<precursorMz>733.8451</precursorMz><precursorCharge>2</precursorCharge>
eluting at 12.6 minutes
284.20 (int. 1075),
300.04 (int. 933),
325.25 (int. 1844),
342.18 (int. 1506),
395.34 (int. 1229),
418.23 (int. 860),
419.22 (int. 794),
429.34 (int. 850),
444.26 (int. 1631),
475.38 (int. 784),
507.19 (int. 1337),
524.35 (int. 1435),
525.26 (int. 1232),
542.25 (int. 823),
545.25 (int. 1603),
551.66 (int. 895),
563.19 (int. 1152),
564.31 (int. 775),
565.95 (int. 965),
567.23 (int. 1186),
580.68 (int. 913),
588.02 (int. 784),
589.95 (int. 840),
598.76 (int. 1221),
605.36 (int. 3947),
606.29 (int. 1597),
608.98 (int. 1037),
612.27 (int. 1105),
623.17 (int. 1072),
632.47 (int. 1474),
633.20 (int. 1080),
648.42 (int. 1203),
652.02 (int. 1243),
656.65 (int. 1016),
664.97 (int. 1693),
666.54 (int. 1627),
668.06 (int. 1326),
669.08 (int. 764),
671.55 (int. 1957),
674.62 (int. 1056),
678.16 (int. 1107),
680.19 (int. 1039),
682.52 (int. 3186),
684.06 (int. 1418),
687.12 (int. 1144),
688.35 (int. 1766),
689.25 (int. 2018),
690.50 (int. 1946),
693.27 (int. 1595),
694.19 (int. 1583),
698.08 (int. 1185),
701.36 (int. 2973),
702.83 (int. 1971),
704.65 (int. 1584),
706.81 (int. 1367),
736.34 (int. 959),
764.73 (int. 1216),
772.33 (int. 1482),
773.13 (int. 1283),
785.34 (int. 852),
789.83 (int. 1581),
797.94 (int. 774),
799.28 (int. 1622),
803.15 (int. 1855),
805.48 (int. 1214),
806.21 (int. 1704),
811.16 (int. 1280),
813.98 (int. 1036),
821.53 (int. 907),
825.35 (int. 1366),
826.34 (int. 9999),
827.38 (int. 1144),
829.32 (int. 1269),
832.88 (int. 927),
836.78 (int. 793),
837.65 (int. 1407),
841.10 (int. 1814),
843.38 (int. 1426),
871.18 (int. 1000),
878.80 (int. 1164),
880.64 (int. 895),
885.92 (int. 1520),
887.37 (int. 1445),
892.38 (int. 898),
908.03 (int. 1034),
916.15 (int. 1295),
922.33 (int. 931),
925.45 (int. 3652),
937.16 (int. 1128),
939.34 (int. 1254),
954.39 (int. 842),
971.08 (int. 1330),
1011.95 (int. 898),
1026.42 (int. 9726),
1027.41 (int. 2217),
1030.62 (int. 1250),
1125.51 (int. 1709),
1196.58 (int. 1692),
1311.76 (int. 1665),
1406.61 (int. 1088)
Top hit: GNVAVTVSGHTC[Carbamidomethyl]QH (confidence 99%)
Modified residues: carbamidomethylation on C12; Chemical formula: C59H95N21O21S; Calculated mass: 1465.6732 Da; Precursor error: +1.7 ppm; Explained intensity: 28%; Bonds covered: 9 of 13; From protein: Plasminogen (PLG, P00747); Species: Homo sapiens; Measured neutral mass: 1465.676 Da; Specificity: one end was not made by the enzyme; Residues the ladder does not order: G1-V3, S8-G9, Q13-H14
Labelled peaks:
- 826.34: y7+
- 1026.42: y9+
- 925.45: y8+
- 682.52: y5+
- 1027.41: y9+ isotope
- 325.25: b4-NH3+
- 1125.51: y10+
- 1196.58: y11+
- 444.26: y3+
- 545.25: y4+
- 342.18: b4+
- 524.35: b6-H2O+
- 827.38: y7+ isotope
- 284.20: y2+
- 542.25: b6+

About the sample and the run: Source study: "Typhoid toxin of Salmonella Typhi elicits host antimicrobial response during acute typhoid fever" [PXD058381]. Sample from Homo sapiens. Recorded for this sample: material: blood plasma, immunodepleted of 14 abundant proteins. The protease here was trypsin. Spectra from LTQ Orbitrap Elite, fragmentation method CID. Low-resolution MS/MS; allow 0.5 m/z on fragment masses.